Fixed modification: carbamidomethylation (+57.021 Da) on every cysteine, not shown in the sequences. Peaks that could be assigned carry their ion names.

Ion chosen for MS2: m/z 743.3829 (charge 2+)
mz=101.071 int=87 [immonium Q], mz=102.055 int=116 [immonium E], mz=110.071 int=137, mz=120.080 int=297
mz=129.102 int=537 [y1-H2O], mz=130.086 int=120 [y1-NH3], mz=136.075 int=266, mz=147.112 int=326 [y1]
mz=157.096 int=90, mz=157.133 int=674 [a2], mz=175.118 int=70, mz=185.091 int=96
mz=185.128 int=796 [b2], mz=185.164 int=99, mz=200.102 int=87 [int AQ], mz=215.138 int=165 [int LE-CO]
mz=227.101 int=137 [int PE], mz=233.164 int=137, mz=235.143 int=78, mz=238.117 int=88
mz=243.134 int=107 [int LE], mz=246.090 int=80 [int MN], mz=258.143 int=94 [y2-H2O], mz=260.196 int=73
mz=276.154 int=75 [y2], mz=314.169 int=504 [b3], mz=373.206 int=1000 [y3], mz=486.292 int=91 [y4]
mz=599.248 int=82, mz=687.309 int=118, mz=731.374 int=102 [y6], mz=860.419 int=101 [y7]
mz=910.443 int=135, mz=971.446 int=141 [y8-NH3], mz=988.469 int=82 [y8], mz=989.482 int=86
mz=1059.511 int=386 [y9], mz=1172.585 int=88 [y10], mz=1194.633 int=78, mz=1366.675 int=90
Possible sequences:
1. ALEIAQEMNIPEK (confidence 99%)
Monoisotopic mass: 1484.7545 Da | Precursor mass error: -2.2 ppm | Intensity explained: 75% | Backbone bonds with an ion: 10 of 12 | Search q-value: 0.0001 | Source protein: Pogo transposable element with KRAB domain (POGK, Q9P215) | Location: 289-301 | Organism: Homo sapiens | Precursor neutral mass: 1484.751 Da

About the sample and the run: The sample was taken from Homo sapiens. Affinity-based chemoproteomics was used to find protein targets of the G9a/GLP inhibitor UNC0638 and its inactive control UNC0737. A biotinylated UNC0638 analogue on streptavidin beads enriched binders from MCF7 or PBMC lysates pre-incubated with DMSO, UNC0638 or UNC0737 as competitors. The sample: strain: peripheral blood mononuclear cells; material: whole cell lysate; extract: affinity pull-down on immobilised UNC0965 (biotinylated UNC0638). The protein sample was treated with trypsin for digestion. Which instrument? Q Exactive. Note that fragments of known charge are reported as if singly charged.